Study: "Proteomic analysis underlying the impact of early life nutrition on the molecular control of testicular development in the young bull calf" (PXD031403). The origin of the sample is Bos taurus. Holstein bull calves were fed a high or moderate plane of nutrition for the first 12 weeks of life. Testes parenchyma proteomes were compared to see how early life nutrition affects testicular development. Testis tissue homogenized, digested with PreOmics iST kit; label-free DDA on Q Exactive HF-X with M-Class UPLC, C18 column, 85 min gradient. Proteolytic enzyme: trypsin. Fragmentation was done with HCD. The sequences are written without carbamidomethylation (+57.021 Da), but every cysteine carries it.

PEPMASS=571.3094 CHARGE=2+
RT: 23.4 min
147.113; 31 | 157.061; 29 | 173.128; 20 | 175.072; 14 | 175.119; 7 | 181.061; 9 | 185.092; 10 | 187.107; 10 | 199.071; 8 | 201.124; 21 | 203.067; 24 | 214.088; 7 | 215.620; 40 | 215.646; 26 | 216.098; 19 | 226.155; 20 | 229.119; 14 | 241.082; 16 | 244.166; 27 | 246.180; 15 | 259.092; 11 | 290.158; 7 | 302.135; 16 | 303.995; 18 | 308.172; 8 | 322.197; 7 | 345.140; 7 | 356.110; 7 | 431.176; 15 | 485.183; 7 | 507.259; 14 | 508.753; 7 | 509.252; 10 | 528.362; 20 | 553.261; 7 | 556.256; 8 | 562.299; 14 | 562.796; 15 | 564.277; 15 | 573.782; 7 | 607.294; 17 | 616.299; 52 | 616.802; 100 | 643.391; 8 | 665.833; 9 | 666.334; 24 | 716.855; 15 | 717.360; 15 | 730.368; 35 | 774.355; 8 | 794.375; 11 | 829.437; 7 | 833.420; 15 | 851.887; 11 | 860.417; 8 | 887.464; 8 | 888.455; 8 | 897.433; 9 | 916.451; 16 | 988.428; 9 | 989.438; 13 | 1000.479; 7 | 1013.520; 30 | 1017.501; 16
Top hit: KPSVPEEEVK
Conf.: very high
Cleavages seen: 6 of 9
Measured neutral mass: 1140.604 Da
Termini: one end was not made by the enzyme
Stretches of unproven order: P5-E8
Marked peaks: 730.368 y6, 147.113 y1, 1013.520 y9, 226.155 b2, 916.451 y8, 246.180 y2, 562.796 parent-NH3++, 507.259 y9++, 562.299 parent-H2O++, 829.437 y7